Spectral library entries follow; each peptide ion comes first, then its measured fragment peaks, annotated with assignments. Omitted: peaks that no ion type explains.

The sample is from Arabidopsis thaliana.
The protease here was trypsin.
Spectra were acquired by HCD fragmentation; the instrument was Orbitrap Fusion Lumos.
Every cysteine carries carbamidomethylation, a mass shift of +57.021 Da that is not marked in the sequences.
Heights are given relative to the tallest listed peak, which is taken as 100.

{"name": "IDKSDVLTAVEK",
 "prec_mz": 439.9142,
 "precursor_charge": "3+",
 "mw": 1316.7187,
 "productMz": [129.102,130.086,147.112,201.123,258.145,276.156,375.224,446.261,547.308,559.275,658.342],
 "rel": [100.0,29.6,55.2,29.4,23.1,25.5,23.4,26.4,58.5,18.2,36.9],
 "ion": ["y1-H2O","y1-NH3","y1","a2","y2-H2O","y2","y3","y4","y5","b5","b6"]}
Estimated probability: 0.99

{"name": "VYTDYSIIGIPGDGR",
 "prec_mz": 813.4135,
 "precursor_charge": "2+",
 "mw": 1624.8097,
 "productMz": [136.075,175.118,232.140,235.144,263.139,380.145,484.215,501.241,671.346,784.431,897.512,984.547,1147.600,1262.632,1363.681],
 "rel": [62.3,24.9,55.3,38.0,25.3,16.8,18.3,100.0,74.7,73.2,22.4,37.8,14.0,11.1,17.0],
 "ion": ["imm Y","y1","y2","a2","b2","int. YTD","y5-NH3","y5","y7","y8","y9","y10","y11","y12","y13"]}
Estimated probability: 0.99

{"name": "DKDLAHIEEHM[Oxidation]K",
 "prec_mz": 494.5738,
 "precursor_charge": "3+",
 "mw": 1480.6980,
 "productMz": [129.102,130.086,147.113,226.119,230.150,244.130,294.149,340.672,359.157,401.693,431.207,437.215,438.224,456.233,470.221,473.240,488.571,488.902,505.741,526.257,530.284,543.277,560.250,562.283,587.797,594.787,610.791,611.289,619.796,625.294,680.336,689.295,738.378,802.376],
 "rel": [100.0,7.6,16.1,24.4,11.2,11.3,29.2,29.8,10.8,8.1,10.9,13.0,22.4,22.4,19.7,62.3,20.3,23.8,14.4,7.3,10.9,14.1,11.2,16.0,54.1,15.0,9.1,11.7,73.6,23.5,30.0,31.2,22.0,24.1],
 "ion": ["y1-H2O","y1-NH3","y1","b2-H2O","y2-CH4SO","b2","y2","b6²⁺","b3","y6²⁺","y3","int. DLAH","y7-CH4SO²⁺","y11³⁺","y7²⁺","p-CH4SO³⁺","p-H2O³⁺","p-NH3³⁺","y8²⁺","b9²⁺","y9-CH4SO²⁺","b5","y4","y9²⁺","y10-CH4SO²⁺","b10²⁺","y10-H2O²⁺","y10-NH3²⁺","y10²⁺","y5-CH4SO","b6","y5","y6-CH4SO","y6"]}
Estimated probability: 0.99